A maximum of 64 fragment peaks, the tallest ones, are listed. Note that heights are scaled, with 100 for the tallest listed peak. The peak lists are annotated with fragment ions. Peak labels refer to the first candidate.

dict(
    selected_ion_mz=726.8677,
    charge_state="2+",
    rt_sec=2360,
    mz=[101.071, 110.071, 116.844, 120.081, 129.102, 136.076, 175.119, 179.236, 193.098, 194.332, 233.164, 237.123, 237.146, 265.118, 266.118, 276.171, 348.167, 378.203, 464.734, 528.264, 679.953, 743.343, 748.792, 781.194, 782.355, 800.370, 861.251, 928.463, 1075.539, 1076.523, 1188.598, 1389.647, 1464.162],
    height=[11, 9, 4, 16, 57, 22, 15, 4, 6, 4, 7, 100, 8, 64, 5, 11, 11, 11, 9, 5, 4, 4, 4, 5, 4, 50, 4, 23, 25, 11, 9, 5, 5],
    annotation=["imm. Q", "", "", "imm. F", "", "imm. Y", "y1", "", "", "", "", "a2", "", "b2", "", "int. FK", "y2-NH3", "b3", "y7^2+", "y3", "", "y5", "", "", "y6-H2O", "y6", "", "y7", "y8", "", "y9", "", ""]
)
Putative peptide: TYLFKGSQYW[Trp->Kynurenin]R 90%
Modifications: oxidation to kynurenine on W10; Explained intensity: 73%; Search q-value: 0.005; Order taken from the database: T1-Y2, S7-Q8, Y9-W10

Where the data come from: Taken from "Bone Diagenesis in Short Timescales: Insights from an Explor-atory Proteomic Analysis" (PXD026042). The sample was sourced from Rattus rattus. Conditions of this sample: material: limb bone; extract: acid-insoluble guanidine hydrochloride extract. Protein cleavage by trypsin. Mass spectrometer: Q Exactive HF.